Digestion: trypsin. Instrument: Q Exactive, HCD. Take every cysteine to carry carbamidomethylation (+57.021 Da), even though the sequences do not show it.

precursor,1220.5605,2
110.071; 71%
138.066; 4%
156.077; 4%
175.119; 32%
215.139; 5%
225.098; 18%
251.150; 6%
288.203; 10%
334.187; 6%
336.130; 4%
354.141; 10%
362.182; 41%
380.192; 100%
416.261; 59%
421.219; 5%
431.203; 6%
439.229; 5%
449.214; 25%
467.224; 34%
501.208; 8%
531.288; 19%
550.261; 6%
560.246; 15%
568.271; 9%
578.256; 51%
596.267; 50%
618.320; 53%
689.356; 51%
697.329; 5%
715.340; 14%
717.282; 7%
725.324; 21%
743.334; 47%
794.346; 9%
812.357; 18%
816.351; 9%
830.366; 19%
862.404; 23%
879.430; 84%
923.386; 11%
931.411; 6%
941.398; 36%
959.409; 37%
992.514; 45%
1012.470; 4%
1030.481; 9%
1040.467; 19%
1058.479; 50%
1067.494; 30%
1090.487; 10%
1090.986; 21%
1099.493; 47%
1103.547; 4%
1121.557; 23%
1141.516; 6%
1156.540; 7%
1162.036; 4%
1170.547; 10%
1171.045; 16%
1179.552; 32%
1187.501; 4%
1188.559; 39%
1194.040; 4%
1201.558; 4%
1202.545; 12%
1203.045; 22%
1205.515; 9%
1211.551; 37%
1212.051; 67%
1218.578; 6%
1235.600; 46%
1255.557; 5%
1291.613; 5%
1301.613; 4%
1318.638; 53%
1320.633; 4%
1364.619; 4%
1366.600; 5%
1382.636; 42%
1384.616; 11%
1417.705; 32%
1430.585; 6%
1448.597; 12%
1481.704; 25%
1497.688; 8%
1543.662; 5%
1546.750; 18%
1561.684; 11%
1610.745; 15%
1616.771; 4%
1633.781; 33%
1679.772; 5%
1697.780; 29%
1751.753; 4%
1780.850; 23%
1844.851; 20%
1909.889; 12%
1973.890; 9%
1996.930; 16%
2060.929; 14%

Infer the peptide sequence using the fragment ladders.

Precursor (2+) at m/z 1220.5605: neutral mass 2439.106 Da.

The y ladder begins at 19.018 (water plus a proton) and is read from the C-terminus:
y1 175.119: +156.101 = R
y2 288.203: +113.084 = L/I
y3 416.261: +128.058 = Q
y4 531.288: +115.027 = D
y5 618.320: +87.032 = S
y6 689.356: +71.036 = A
y7 879.430: +190.074 = W(+3.99)
y8 992.514: +113.084 = L/I
y9 1121.557: +129.043 = E
y10 1235.600: +114.043 = N
y11 1382.636: +147.036 = M(+15.99)
y12 1481.704: +99.068 = V
y13 1610.745: +129.041 = E
y14 1697.780: +87.035 = S
y15 1844.851: +147.071 = F
y16 1973.890: +129.039 = E
y17 2060.929: +87.039 = S
Subtract the last y ion from the whole peptide (MH+): 379.18 = an unassigned stretch

b ladder, read from the N-terminal end, beginning with a proton (1.007):
b(n) 380.192: +379.185 = an unassigned stretch
b(n) 467.224: +87.032 = S
b(n) 596.267: +129.043 = E
b(n) 743.334: +147.067 = F
b(n) 830.366: +87.032 = S
b(n) 959.409: +129.043 = E
b(n) 1058.479: +99.070 = V
b(n) 1205.515: +147.036 = M(+15.99)
b(n) 1448.597: +243.082 = tentatively D + Q, or E + N, or G + W, order unknown
b(n) 1561.684: +113.087 = L/I
b(n) 1751.753: +190.069 = W(+3.99)

That gives [379.185]SEFSEVM(+15.99)NELW(+3.99)ASDQLR; these steps do not settle the rest. Read L as L or I.

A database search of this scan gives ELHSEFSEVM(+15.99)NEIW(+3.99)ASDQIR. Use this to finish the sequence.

ELH weighs 379.186, for the gap of 379.185.
Peptide mass: 2439.101 Da (calculated).

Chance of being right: 90%
Matched peaks: imm(H) (110.07), y1 (175.12), a2 (215.14), internal-HS (225.10), internal-LH (251.15), y2 (288.20), internal-HSE-H2O (336.13), internal-HSE (354.14), b3-H2O (362.18), b3 (380.19), y3 (416.26), a4 (439.23), b4-H2O (449.21), b4 (467.22), internal-HSEF (501.21), y4 (531.29), a5 (568.27), b5-H2O (578.26), b5 (596.27), y5 (618.32), y6 (689.36), a6 (715.34), b6-H2O (725.32), b6 (743.33), b7-H2O (812.36), b7 (830.37), y7-NH3 (862.40), y7 (879.43), a8 (931.41), b8-H2O (941.40), b8 (959.41), y8 (992.51), a9 (1030.48), b9-H2O (1040.47), b9 (1058.48), y18-CH4SO^2+ (1067.49), y18-H2O^2+ (1090.49), y18-NH3^2+ (1090.99), y18^2+ (1099.49), y9-H2O (1103.55), y9 (1121.56), b10-CH4SO (1141.52), b10-H2O (1187.50), p-CH4SO^2+ (1188.56), b10 (1205.52), p-H2O^2+ (1211.55), p-NH3^2+ (1212.05), y10-NH3 (1218.58), y10 (1235.60), b11-CH4SO (1255.56), y11-CH4SO (1318.64), y11-H2O (1364.62), y11 (1382.64), y12-CH4SO (1417.71), b12-H2O (1430.59), b12 (1448.60), y12 (1481.70), b13-CH4SO (1497.69), b13-H2O (1543.66), y13-CH4SO (1546.75), b13 (1561.68), y13 (1610.75), y14-CH4SO (1633.78), y14-H2O (1679.77), y14 (1697.78), b14 (1751.75), y15-CH4SO (1780.85), y15 (1844.85), y16-CH4SO (1909.89), y16 (1973.89), y17-CH4SO (1996.93), y17 (2060.93)